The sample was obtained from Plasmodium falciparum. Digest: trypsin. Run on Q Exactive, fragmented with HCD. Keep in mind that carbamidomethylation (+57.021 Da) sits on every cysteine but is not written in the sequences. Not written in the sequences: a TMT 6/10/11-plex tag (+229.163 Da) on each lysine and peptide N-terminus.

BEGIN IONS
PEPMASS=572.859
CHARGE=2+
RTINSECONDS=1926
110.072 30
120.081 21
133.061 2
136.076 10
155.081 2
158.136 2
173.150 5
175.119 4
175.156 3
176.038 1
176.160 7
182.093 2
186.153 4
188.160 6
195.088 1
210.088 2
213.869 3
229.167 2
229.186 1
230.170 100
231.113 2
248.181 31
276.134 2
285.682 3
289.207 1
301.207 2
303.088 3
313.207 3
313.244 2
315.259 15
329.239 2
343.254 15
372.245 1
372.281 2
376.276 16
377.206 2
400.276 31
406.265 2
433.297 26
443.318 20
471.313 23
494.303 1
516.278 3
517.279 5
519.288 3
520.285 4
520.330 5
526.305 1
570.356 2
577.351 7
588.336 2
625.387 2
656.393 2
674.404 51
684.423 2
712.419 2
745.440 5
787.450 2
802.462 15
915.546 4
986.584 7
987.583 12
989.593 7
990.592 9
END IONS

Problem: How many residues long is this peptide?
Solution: It has 8 residues.

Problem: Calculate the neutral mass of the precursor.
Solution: 1143.703 Da, from (m/z − 1.00728) × 2.

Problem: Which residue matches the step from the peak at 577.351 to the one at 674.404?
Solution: The step is 97.053; proline (P) has residue mass 97.053 and matches it.

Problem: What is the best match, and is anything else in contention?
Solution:
#1 LGAPGSGK (confidence 0.99)

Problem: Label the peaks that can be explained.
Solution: 155.081 PG internal, 230.170 intact tag, 315.259 a1, 343.254 b1, 372.281 a2, 376.276 y1, 400.276 b2, 433.297 y2, 443.318 a3, 471.313 b3, 520.330 y3, 577.351 y4, 625.387 b5, 656.393 y5-H2O, 674.404 y5, 684.423 a6, 712.419 b6, 745.440 y6, 802.462 y7

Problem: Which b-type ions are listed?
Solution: b1, b2, b3, b5 and b6.

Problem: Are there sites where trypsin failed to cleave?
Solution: Missed cleavages: none.